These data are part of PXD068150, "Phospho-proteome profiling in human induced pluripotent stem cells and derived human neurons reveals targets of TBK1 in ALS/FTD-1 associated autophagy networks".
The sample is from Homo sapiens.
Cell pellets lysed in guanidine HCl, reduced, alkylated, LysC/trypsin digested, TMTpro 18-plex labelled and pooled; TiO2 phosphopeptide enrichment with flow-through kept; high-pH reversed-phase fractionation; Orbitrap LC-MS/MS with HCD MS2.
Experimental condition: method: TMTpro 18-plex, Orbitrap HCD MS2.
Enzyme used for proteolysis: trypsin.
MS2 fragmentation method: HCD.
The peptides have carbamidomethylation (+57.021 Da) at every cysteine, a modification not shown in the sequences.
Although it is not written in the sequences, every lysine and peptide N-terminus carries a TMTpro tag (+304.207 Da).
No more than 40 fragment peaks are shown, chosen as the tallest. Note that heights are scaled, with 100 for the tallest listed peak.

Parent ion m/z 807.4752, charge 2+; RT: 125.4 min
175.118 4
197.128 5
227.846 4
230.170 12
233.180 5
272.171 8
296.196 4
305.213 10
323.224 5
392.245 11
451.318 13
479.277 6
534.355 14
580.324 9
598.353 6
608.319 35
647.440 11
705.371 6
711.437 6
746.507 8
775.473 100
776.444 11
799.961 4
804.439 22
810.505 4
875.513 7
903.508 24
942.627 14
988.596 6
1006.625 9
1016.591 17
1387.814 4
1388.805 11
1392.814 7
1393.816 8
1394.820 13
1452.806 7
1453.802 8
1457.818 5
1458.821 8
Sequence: SSEPVVIM[Oxidation]K, 99%
Molecular formula: C59[13C]14H126N12[15N]4O21S
Precursor error: +0.2 ppm
Explained intensity: 75%
Cleavages seen: 8 of 8
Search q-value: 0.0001
Protein's organism: Homo sapiens
Precursor neutral mass: 1612.936 Da
Order not shown by the fragments: none
Fragment assignments: 451.318 -> y1 +K | 598.353 -> y2 +M[Oxidation] | 711.437 -> y3 +I | 810.505 -> y4 +V | 1006.625 -> y6 +PV | 392.245 -> b1 +S | 479.277 -> b2 +S | 608.319 -> b3 +E | 705.371 -> b4 +P | 804.439 -> b5 +V | 903.508 -> b6 +V | 1016.591 -> b7 +I | 534.355 -> y2-CH4SO | 647.440 -> y3-CH4SO | 746.507 -> y4-CH4SO | 942.627 -> y6-CH4SO | 580.324 -> a3 | 776.444 -> a5 | 875.513 -> a6 | 988.596 -> a7 | 775.473 -> parent-CH4SO 2+ | 296.196 -> internal PVV | 305.213 -> cleaved tag